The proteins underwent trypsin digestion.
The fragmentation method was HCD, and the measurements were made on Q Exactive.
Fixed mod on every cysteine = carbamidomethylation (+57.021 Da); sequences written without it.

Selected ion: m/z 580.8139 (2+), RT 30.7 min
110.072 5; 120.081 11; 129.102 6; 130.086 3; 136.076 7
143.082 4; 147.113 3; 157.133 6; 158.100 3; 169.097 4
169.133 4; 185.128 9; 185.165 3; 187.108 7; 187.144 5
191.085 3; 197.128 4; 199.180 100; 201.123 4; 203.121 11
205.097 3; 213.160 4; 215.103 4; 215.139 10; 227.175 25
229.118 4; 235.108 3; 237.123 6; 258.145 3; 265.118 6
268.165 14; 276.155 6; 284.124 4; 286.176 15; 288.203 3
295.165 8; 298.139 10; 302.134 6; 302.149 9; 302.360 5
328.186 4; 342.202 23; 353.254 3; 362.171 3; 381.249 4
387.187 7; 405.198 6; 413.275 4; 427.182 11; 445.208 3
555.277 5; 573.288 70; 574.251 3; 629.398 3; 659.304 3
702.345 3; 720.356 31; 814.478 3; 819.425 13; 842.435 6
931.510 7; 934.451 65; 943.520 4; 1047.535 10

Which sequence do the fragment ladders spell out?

With a charge of 2+, the precursor at m/z 580.8139 amounts to 1159.613 Da as a neutral molecule.

y ions: C-terminus first, starting mass water plus a proton (19.018):
y1 147.113: +128.095 = K
y2 276.155: +129.042 = E
y3 405.198: +129.043 = E
y5 573.288: +168.090 = perhaps A + P (order unknown)
y6 720.356: +147.068 = F
y7 819.425: +99.069 = V
y8 934.451: +115.026 = D
y9 1047.535: +113.084 = L/I
Going from the last y ion to the whole peptide (MH+): 113.09 = L/I

From a start of one proton (1.007), the b ions read from the N-terminal end:
b2 227.175: +226.168 = possibly L/I + L/I
b3 342.202: +115.027 = D

Result: LLDVF{168.090}EEK, incomplete where a mass is shown. Mass does not tell L from I, so L stands for either.

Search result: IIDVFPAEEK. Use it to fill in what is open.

Gap 168.090 -> PA (168.090)
Total: 1159.612 Da calculated, 1159.613 Da from the precursor.

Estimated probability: 99%
Peaks accounted for: {"y1": 147.113, "y2": 276.155, "y3": 405.198, "y5": 573.288, "y6": 720.356, "y7": 819.425, "y8": 934.451, "y9": 1047.535, "b2": 227.175, "b3": 342.202, "y1-18": 129.102, "y1-17": 130.086, "y2-18": 258.145, "y3-18": 387.187, "y5-18": 555.277, "y6-18": 702.345, "a2": 199.180, "int PA": 169.097, "int DV-28": 187.108, "int ID-28": 201.123, "int DV": 215.103, "int ID": 229.118, "int PAE": 298.139, "int IDV": 328.186, "int DVF": 362.171, "int PAEE": 427.182, "int FPAE": 445.208, "Imm-F": 120.081}